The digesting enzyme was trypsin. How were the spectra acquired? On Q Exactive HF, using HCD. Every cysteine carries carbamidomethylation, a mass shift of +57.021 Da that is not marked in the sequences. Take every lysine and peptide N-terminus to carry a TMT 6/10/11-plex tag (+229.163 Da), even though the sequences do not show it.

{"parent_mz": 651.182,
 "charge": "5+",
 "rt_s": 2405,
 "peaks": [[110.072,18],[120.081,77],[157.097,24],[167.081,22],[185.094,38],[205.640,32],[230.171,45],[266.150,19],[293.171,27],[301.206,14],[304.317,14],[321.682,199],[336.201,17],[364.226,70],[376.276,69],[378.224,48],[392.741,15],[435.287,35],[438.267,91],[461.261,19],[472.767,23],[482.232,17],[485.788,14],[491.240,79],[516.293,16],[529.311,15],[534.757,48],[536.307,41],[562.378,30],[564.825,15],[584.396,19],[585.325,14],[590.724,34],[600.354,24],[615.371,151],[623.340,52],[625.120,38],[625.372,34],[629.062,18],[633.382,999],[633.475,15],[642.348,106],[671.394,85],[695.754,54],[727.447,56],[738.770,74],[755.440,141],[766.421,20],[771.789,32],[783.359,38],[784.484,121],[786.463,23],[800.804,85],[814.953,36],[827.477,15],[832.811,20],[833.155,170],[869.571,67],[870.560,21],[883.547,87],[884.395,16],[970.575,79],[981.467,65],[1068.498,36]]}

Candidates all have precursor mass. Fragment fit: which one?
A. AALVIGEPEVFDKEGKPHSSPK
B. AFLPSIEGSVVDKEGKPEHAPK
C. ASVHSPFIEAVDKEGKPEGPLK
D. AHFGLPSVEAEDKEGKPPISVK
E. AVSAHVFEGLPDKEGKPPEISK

D
b and y ions with a match: 4 for A, 2 for B, 4 for C, 17 for D and 3 for E.

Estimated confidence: 99%
Peak identities:
m/z 110.072: Imm-H
m/z 120.081: Imm-F
m/z 230.171: cleaved tag
m/z 293.171: b3 2+
m/z 301.206: b1
m/z 321.682: b4 2+
m/z 376.276: y1
m/z 378.224: b5 2+
m/z 435.287: y6 2+
m/z 438.267: b2
m/z 461.261: b7-H2O 2+
m/z 562.378: y3
m/z 590.724: y10 3+
m/z 629.062: y11 3+
m/z 695.754: y13 3+
m/z 727.447: a5
m/z 738.770: y14 3+
m/z 755.440: b5
m/z 771.789: y15 3+
m/z 800.804: y16 3+
m/z 833.155: y17 3+
m/z 869.571: y6